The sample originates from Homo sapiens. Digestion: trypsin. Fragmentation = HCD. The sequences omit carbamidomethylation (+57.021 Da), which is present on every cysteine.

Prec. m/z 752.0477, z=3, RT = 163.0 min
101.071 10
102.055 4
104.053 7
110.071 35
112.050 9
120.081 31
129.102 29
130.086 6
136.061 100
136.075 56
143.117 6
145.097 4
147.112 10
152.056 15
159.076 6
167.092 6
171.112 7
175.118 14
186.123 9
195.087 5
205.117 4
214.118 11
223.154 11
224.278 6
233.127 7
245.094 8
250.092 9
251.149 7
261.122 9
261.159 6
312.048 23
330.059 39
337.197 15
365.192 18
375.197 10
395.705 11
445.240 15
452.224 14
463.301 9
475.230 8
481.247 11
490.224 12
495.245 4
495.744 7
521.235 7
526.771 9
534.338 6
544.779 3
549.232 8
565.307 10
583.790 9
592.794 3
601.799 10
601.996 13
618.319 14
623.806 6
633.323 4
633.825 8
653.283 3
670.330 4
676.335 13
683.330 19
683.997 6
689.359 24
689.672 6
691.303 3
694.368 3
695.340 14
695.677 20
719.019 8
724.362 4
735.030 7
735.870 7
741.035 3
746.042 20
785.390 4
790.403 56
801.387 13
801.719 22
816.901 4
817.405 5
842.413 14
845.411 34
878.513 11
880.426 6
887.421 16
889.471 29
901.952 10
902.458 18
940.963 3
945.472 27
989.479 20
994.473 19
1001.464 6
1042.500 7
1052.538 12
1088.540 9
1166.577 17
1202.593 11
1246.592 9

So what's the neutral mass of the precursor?
2253.121 Da = 3 × (m/z − 1.00728).

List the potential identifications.
VAGHSLGYGFVNYVTAKDAER
P(correct): 0.99
Lower-ranked matches: none found

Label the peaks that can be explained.
102.06 -> imm. E, 110.07 -> imm. H, 120.08 -> imm. F, 136.08 -> imm. Y, 143.12 -> a_2+, 167.09 -> internal GH-CO, 171.11 -> b_2+, 175.12 -> y_1+, 186.12 -> internal VN-CO, 195.09 -> internal GH, 214.12 -> internal VN, 337.20 -> a_4+, 365.19 -> b_4+, 375.20 -> y_3+, 395.71 -> y_7++, 445.24 -> y_8++, 452.22 -> b_5+, 490.22 -> y_4+, 495.25 -> b_10++, 526.77 -> y_9++, 544.78 -> b_11++, 565.31 -> b_6+, 583.79 -> y_10++, 592.79 -> b_12-H2O++, 601.80 -> b_12++, 618.32 -> y_5+, 633.32 -> y_11++, 676.34 -> y_18+++, 683.33 -> b_13++, 689.36 -> y_6+, 695.34 -> y_19+++, 695.68 -> y_19+++ isotope, 719.02 -> y_20+++, 746.04 -> prec-H2O+++, 785.39 -> b_8+, 790.40 -> y_7+, 816.90 -> y_14++, 817.41 -> y_14++ isotope, 842.41 -> b_9+, 845.41 -> y_15++, 889.47 -> y_8+, 901.95 -> y_16++, 902.46 -> y_16++ isotope, 945.47 -> y_17++, 989.48 -> b_10+, 1042.50 -> y_19++, 1052.54 -> y_9+, 1088.54 -> b_11+, 1166.58 -> y_10+, 1202.59 -> b_12+